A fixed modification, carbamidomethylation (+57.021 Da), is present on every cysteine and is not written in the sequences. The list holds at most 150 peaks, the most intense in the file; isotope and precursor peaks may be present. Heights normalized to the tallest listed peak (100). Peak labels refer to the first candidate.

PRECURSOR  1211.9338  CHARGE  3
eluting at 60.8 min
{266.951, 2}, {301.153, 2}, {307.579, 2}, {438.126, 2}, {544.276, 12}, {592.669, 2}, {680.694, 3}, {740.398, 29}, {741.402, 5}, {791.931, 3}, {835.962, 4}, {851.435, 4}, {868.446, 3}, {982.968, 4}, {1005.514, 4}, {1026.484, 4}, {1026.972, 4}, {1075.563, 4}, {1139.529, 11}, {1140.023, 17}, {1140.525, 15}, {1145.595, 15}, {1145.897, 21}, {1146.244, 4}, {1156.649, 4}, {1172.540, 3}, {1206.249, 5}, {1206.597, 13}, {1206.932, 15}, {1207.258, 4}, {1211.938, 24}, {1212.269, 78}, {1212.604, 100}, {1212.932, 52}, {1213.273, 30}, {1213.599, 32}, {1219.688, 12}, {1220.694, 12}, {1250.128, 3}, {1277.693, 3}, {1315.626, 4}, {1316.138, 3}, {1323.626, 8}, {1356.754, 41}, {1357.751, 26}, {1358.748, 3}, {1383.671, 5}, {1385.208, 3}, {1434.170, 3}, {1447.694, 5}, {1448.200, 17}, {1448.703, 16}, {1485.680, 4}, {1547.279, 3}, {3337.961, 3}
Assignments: y4 = 544.276, y6 +PV = 740.398, y7 +Q = 868.446, y8 +H = 1005.514, y11 +YWM = 1485.680, y16++ = 982.968, y17++ +S = 1026.484, y19++ +PE = 1139.529, b11 = 1219.688, b12 +H = 1356.754, b14++ +PE = 791.931, b24++ = 1383.671, b25++ +Q = 1447.694, y7-NH3 = 851.435, parent-NH3+++ = 1206.249, parent+++ = 1211.938, y6 M+1 = 741.402, y19++ M+1 = 1140.023, y19++ M+2 = 1140.525, parent+++ M+1 = 1212.269, parent+++ M+2 = 1212.604, parent+++ M+3 = 1212.932, b11 M+1 = 1220.694, b12 M+1 = 1357.751, b12 M+2 = 1358.748
Possible peptides: {"AEPHVLGRVFIHPESPSTGHYWMHQPVSFYK": "fairly confident"}
Modifications: none
Formula: C170H241N45O43S
Backbone bonds with an ion: 9 of 30
Organism: Homo sapiens
Precursor neutral mass: 3632.780 Da

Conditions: Organism of origin: Homo sapiens. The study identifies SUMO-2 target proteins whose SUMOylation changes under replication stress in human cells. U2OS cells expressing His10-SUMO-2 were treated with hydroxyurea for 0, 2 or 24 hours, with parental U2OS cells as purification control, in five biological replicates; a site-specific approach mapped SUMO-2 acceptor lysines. Conditions of this sample: strain: U2OS; treatment: hydroxyurea; time: 24 h; extract: His10-SUMO-2 conjugate purification (denaturing). Protease: trypsin. The fragmentation method was HCD.